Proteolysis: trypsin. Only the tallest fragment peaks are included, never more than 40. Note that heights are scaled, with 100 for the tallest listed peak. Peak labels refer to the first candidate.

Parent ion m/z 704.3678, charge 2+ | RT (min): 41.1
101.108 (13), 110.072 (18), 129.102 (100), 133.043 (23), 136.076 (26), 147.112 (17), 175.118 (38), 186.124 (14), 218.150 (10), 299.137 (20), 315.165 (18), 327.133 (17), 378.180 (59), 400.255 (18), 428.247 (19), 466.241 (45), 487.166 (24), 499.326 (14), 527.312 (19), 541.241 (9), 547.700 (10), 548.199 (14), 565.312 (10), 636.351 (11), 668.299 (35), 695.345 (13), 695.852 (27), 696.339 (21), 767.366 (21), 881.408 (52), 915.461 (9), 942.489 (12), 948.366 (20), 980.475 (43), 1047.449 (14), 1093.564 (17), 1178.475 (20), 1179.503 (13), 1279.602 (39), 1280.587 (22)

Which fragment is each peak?
175.118 y(1) +R, 466.241 y(4) +GYA, 668.299 y(6) +SD, 767.366 y(7) +V, 881.408 y(8) +N, 980.475 y(9) +V, 1093.564 y(10) +I, 186.124 b(2) +KG, 315.165 b(3) +E, 428.247 b(4) +I, 527.312 b(5) +V, 942.489 b(9), 101.108 a(1), 400.255 a(4), 499.326 a(5), 695.852 parent-NH3++, 136.076 Y immonium

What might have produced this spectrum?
{"KGEIVNVSDGYAR": "confident"}

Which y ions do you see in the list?
y1, y4, y6, y7, y8, y9 and y10.

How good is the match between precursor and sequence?
m/z (calc) = 704.3650; error = +4.0 ppm.

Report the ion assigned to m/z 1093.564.
Assignment for m/z 1093.564: y(10), i.e. the last 10 residues (IVNVSDGYAR), charge 1+.

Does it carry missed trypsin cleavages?
1, namely after K1.